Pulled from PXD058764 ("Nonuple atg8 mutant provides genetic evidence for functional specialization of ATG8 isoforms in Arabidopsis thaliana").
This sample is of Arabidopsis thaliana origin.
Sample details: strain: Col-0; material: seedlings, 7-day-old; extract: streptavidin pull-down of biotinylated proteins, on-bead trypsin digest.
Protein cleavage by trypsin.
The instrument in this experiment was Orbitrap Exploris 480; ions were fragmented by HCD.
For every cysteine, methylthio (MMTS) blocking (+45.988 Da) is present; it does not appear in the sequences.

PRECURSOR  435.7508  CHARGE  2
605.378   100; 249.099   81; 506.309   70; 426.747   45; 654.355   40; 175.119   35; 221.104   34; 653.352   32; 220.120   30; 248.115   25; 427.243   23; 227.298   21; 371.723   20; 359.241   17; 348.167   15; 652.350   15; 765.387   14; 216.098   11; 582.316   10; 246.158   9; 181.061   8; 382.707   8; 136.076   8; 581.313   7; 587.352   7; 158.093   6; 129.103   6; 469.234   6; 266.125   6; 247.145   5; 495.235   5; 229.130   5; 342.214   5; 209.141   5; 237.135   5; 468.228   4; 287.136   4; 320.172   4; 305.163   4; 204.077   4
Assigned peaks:
175.119  y1
246.158  y2
359.241  y3
506.309  y4
605.378  y5
371.723  y6(2+)
266.125  b2
158.093  y1-NH3
229.130  y2-NH3
342.214  y3-NH3
248.115  b2-H2O
249.099  b2-NH3
348.167  b3-NH3
495.235  b4-NH3
426.747  p-H2O(2+)
427.243  p-NH3(2+)
209.141  internal HV-CO
237.135  internal HV
247.145  internal VF
Rank 1: QHVFLAR
How sure: very strong
Also possible: none close
Modifications: none
Chemical formula: C40H63N13O9
Error: -0.1 ppm
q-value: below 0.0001
Precursor neutral mass: 869.487 Da